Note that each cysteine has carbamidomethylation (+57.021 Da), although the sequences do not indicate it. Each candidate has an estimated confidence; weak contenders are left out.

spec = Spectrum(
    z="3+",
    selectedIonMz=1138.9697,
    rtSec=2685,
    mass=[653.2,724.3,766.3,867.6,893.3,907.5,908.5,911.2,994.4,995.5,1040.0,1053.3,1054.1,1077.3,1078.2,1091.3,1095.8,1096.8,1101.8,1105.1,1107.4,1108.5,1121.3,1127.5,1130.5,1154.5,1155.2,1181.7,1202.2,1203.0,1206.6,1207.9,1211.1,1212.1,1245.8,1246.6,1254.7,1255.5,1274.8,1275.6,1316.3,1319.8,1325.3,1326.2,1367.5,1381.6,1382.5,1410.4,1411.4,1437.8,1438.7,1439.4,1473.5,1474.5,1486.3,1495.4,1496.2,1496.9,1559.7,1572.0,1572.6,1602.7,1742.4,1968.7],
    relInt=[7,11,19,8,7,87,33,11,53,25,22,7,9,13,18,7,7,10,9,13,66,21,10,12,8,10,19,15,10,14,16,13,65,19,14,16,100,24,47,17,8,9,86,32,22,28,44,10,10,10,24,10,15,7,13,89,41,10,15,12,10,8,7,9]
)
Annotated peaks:
| m/z | ion |
|---|---|
| 653.2 | b6 |
| 724.3 | y14++ |
| 766.3 | b7 |
| 867.6 | b8 |
| 907.5 | y9 |
| 908.5 | y9 M+1 |
| 994.4 | y10 |
| 995.5 | y10 M+1 |
| 1053.3 | b10 |
| 1105.1 | b19++ |
| 1107.4 | y11 |
| 1108.5 | y11 M+1 |
| 1154.5 | b20++ |
| 1181.7 | y21++ or b11 |
| 1202.2 | b21-H2O++ |
| 1206.6 | y12 |
| 1211.1 | b21++ |
| 1245.8 | b22-H2O++ or y22++ |
| 1254.7 | b22++ |
| 1274.8 | y23++ |
| 1316.3 | y24-H2O++ |
| 1319.8 | y13 |
| 1325.3 | y24++ |
| 1367.5 | b25++ |
| 1381.6 | y25++ |
| 1410.4 | b26++ |
| 1438.7 | y26++ |
| 1473.5 | b13 |
| 1474.5 | b13 M+1 |
| 1486.3 | y27-H2O++ |
| 1495.4 | y27++ |
| 1559.7 | y28++ |
| 1572.6 | b29++ |
| 1602.7 | b14 |
Peptide call: IAIKNLITGEQYEESYDKLVLSPGASPILPR
Certainty: 99%
Modified residues: none
Chemical formula: C155H252N38O48
Calculated monoisotopic mass: 3413.8446 Da
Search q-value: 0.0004
From protein: NADPH-dependent 2,4-dienoyl-CoA reductase/sulfur reductase-like enzyme (C8U37_10848, A0A2T5IKY5)
Taxon: Trichococcus patagoniensis
Precursor neutral mass: 3413.887 Da
Order not shown by the fragments: I1-I3, G9-E10, Q11-E13, S15-D17, P23-A25, P27-L29, P30-R31

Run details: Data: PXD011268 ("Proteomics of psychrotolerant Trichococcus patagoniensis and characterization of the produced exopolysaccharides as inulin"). The sample analysed here came from Trichococcus patagoniensis. Recorded for this sample: strain: DSM 18806T; material: cells; treatment: growth at 0 °C; extract: French press lysate, in-gel tryptic digest; fraction: gel slice b. The protease used was trypsin. Spectra from LTQ Orbitrap, fragmentation method CID. Expect fragment mass errors of up to 0.5 m/z.